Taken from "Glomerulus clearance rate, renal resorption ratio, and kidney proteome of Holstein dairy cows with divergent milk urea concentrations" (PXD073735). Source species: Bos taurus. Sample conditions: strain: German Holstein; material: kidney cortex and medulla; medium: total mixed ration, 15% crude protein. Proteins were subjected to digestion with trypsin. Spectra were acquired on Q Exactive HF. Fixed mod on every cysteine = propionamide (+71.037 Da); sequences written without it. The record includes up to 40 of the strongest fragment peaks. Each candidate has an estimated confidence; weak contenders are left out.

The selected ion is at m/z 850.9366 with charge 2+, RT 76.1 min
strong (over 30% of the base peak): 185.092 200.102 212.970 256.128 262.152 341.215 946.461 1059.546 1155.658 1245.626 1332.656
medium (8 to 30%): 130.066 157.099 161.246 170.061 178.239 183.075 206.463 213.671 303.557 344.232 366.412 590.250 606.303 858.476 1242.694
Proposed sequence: SPAISWINNLEVDSR (99%)
Error: +3.3 ppm; Share of listed intensity explained: 49%; Bonds covered: 7 of 14; Taxon: Bos taurus; Residues whose order the peaks leave open: S1-P2, N8-D13, S14-R15
Ion assignments: 262.152 y2, 946.461 y8, 1059.546 y9, 1245.626 y10, 1332.656 y11, 185.092 b2, 256.128 b3, 157.099 a2